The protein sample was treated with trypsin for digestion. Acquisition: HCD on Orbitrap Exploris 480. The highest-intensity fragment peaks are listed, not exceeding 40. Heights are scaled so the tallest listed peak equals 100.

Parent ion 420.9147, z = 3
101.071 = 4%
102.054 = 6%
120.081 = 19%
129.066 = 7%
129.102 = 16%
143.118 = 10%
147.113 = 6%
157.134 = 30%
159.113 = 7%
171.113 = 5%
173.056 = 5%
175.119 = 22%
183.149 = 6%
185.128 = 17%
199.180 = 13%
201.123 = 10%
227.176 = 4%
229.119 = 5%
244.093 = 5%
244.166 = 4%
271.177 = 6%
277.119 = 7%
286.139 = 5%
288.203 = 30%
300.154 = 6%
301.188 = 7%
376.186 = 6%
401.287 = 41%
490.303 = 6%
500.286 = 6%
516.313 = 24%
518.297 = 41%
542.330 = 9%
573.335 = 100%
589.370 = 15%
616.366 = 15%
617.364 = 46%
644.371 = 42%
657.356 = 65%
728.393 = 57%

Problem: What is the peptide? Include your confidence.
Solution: KIFEVAGDIIR, high

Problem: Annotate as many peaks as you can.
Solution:
- 101.071: int. AG-CO
- 102.054: E immonium
- 120.081: F immonium
- 129.066: int. AG
- 143.118: int. VA-CO
- 171.113: int. VA
- 173.056: int. GD
- 175.119: y(1)
- 199.180: int. II-CO
- 201.123: int. EV-CO
- 227.176: int. II
- 229.119: int. EV
- 244.093: int. AGD
- 271.177: y(2)-NH3
- 277.119: int. FE
- 286.139: int. GDI
- 288.203: y(2)
- 300.154: int. EVA
- 376.186: int. FEV
- 401.287: y(3)
- 490.303: a(4)
- 500.286: b(4)-H2O
- 516.313: y(4)
- 518.297: b(4)
- 573.335: y(5)
- 589.370: a(5)
- 617.364: b(5)
- 644.371: y(6)
- 728.393: b(7)-NH3

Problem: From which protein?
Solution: Replicative DNA helicase (dnaC, Q1MJ14, Rhizobium johnstonii), residues 74 to 84; number of other genes with the same peptide: 13.

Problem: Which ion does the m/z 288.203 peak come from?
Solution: The ion y(2) gives the peak at m/z 288.203; it corresponds to the last 2 residues (IR), charge 1+.

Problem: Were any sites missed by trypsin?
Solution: Yes: after K1 (1 in all).